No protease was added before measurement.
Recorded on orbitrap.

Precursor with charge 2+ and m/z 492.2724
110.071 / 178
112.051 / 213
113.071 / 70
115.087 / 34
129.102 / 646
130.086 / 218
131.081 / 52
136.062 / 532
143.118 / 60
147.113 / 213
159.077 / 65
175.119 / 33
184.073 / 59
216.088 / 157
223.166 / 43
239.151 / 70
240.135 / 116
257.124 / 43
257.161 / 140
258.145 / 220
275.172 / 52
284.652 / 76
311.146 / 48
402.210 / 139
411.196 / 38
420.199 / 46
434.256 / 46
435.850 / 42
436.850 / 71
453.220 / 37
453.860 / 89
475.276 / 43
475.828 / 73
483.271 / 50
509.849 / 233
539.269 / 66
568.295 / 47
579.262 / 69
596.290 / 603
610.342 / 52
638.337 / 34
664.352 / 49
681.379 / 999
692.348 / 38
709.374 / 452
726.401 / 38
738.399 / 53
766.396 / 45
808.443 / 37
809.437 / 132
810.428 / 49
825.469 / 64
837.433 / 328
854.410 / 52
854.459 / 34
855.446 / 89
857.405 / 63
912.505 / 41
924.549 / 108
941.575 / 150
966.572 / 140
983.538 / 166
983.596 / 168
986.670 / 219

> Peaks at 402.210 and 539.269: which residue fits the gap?
The gap equals 137.059 and corresponds to histidine (H), which has a residue mass of 137.059.

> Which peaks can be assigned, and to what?
y1+ 147.113 | y2+ 275.172 | y7+ 825.469 | y8+ 912.505 | b2+ 159.077 | b4+ 402.210 | b5+ 539.269 | b6+ 596.290 | b7+ 709.374 | b8+ 837.433 | y1-H2O+ 129.102 | y1-NH3+ 130.086 | y2-H2O+ 257.161 | y2-NH3+ 258.145 | y7-NH3+ 808.443 | b6-NH3+ 579.262 | b7-NH3+ 692.348 | a2+ 131.081 | a6+ 568.295 | a7+ 681.379 | a8+ 809.437 | precursor-H2O++ 483.271 | precursor+ 983.538 | Imm-H 110.071

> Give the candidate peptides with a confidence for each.
ASSRHGIQK
Confidence: 99%

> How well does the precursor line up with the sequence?
The error is -0.6 ppm relative to the theoretical m/z of 492.2727.

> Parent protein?
Sp110 nuclear body protein (SP110, Q9HB58), residues 302 to 310.